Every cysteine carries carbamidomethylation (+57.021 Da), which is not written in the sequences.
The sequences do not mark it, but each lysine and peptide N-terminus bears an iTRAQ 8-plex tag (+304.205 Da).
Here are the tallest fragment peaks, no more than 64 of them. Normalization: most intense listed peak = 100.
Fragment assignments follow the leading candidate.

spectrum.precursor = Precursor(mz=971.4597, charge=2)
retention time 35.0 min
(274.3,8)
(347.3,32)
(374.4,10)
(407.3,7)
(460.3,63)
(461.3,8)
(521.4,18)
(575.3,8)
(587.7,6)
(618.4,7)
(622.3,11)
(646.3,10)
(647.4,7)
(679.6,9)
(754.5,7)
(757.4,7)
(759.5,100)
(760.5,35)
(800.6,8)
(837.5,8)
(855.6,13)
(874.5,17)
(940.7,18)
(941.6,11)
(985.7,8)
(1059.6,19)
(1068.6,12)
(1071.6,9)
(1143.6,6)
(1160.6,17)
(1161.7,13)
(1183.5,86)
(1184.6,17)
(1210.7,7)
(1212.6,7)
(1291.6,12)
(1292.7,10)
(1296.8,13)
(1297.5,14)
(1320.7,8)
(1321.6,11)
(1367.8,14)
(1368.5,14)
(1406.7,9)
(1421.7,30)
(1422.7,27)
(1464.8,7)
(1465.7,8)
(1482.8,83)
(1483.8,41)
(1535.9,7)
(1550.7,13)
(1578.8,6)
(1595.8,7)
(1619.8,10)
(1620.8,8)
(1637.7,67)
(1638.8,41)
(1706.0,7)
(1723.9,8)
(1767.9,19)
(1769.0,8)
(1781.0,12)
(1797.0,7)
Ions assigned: 347.3 y3, 460.3 y4, 575.3 y5, 646.3 y6, 759.5 y7, 874.5 y8, 1059.6 y10, 1160.6 y11, 1320.7 y12, 1421.7 y13, 1550.7 y14, 521.4 b2, 622.3 b3, 940.7 b6, 1068.6 b7, 1183.5 b8, 1296.8 b9, 1367.8 b10, 1482.8 b11, 1595.8 b12, 1767.9 b14, 985.7 y9-NH3, 1143.6 y11-NH3, 1464.8 b11-H2O, 1465.7 b11-NH3, 1578.8 b12-NH3, 754.5 a4, 855.6 a5, 461.3 y4 iso1, 760.5 y7 iso1, 941.6 b6 iso1, 1161.7 y11 iso1, 1184.6 b8 iso1, 1422.7 y13 iso1, 1483.8 b11 iso1, 1769.0 b14 iso1
Peptide call: SETCTGQDLADLGDR - 0.99
Elemental formula: C70[13C]7H128N23[15N]O32S
Calculated mass: 1940.9052 Da
Intensity explained: 71%
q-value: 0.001
Source protein: SPARC/osteonectin, cwcv and kazal like domains proteoglycan 2 (Spock2, A0ABK0M3A9)
Position in protein: 196-210
Measured neutral mass: 1940.905 Da

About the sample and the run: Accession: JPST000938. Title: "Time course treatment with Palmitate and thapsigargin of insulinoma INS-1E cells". Source organism: Rattus rattus. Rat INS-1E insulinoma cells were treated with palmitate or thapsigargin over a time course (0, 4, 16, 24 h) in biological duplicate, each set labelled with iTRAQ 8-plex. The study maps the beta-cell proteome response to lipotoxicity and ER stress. Conditions of this sample: material: INS-1E insulinoma cells; strain: INS-1E. The protease used was trypsin. The measurements used LTQ Orbitrap Velos as the mass spectrometer and CID for fragmentation. Low-resolution MS/MS; allow 0.5 m/z on fragment masses.